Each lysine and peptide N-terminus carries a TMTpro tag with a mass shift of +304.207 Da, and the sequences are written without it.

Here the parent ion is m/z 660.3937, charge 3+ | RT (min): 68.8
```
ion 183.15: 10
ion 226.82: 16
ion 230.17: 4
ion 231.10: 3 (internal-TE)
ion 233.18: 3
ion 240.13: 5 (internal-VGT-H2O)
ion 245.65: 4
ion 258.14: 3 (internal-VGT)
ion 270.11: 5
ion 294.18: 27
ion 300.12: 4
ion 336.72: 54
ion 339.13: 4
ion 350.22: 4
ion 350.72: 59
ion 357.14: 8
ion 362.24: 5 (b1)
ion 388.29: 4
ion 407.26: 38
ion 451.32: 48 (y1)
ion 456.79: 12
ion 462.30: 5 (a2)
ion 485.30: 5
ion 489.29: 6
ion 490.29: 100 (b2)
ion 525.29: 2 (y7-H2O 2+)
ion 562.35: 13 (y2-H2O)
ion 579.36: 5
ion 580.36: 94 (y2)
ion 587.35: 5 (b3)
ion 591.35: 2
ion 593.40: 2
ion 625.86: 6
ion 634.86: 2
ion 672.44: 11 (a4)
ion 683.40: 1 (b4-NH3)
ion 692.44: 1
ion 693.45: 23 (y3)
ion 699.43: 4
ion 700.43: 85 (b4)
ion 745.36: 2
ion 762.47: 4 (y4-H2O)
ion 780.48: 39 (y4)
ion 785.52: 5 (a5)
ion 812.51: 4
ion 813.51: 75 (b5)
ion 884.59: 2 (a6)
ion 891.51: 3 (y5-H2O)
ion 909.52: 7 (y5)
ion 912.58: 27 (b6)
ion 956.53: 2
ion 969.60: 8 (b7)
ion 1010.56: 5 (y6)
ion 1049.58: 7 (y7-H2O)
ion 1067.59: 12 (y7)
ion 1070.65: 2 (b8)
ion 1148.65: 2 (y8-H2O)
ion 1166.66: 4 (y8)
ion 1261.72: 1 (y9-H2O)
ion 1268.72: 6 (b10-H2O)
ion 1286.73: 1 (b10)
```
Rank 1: GQPILVGTESIEK
Confidence: 99%
Elemental formula: C76[13C]14H153N17[15N]4O27 | Mass error: -0.2 ppm | Intensity explained: 67% | Cleavages seen: 12 of 12 | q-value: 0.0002 | Organism: Bdellovibrio bacteriovorus | Measured neutral mass: 1978.159 Da | Order not shown by the fragments: none

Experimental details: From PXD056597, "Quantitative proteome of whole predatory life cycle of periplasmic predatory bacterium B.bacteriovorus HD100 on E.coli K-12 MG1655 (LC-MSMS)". Source organism: Bdellovibrio bacteriovorus HD100. Sample details: strain: HD100 and K-12 MG1655; material: cell pellet; genotype: wild type; medium: Ca/HEPES buffer. Protein cleavage by trypsin. Data acquired on Orbitrap Fusion Lumos.